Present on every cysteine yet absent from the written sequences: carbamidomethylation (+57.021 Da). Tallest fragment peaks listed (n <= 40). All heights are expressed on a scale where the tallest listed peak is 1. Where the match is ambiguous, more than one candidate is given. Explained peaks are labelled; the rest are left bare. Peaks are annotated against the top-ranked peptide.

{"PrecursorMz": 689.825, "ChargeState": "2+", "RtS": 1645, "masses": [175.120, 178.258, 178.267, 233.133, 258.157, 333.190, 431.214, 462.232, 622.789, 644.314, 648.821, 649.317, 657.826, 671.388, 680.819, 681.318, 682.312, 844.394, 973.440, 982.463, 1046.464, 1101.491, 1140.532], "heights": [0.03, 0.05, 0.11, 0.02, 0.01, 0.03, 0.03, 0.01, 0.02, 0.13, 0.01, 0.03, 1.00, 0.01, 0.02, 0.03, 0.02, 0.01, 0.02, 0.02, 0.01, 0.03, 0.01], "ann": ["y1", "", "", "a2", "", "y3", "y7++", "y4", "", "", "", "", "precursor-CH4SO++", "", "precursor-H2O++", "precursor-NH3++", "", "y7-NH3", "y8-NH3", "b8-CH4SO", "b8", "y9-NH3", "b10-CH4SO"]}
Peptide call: M[Oxidation]LQENREEASR (high)
Mods: oxidation on M1
Matched intensity: 76%
Bonds covered: 4 of 10
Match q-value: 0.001
Observed mass: 1377.635 Da

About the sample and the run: The origin of the sample is Rhizobium etli CFN 42. Sample conditions: strain: CFN42; material: bacteroids from root nodules; setting: symbiosis with Phaseolus vulgaris; time: 18 days post-inoculation. The peptides come from proteins digested with trypsin. MS/MS on LTQ, fragmentation by HCD.